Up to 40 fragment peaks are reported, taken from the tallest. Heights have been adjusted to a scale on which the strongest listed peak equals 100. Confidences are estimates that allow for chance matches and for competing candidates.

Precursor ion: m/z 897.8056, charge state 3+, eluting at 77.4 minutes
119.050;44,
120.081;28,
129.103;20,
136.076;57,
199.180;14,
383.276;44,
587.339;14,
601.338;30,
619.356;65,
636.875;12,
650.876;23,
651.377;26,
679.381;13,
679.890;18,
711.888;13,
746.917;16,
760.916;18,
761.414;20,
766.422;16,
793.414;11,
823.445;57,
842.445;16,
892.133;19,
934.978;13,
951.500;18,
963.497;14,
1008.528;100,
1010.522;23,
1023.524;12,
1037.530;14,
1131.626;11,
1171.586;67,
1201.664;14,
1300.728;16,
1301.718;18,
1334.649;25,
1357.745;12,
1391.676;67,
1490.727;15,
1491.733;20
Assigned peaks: y9 (1008.528), y12 (1391.676), y10 (1171.586), y5 (619.356), imm(Y) (136.076), y7 (823.445), b3 (383.276), b10^2 (601.338), imm(F) (120.081), b11^2 M+1 (651.377), y11 (1334.649), b11^2 (650.876), y13 M+1 (1491.733), b13^2 M+1 (761.414), p-NH3^3 (892.133), y8 (951.500), b13^2 (760.916), b11 (1300.728), y6 (766.422), b14^2 (842.445), y13 (1490.727), b17^2 (963.497), b10 (1201.664), a2 (199.180), b12^2 (679.381), b16^2 (934.978), b12 (1357.745)
Potential peptides:
- ILRPKPDYFAVGYYGQGFPSFLR - 0.90
Formula: C131H187N31O31
Explained intensity: 78%
Protein: Dedicator of cytokinesis protein 2 (DOCK2, Q92608)
Location: 1335-1357
Protein's organism: Homo sapiens
Observed mass: 2690.395 Da

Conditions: Source species: Homo sapiens. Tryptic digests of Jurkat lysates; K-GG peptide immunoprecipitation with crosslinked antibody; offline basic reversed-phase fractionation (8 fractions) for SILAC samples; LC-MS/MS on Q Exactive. Recorded for this sample: strain: Jurkat; extract: K-GG peptide immunoprecipitation; method: SILAC triple labelling (light/medium/heavy), basic reversed-phase fractionation; fraction: basic reversed-phase fraction 6. The protease here was trypsin. Fragmentation was done with HCD.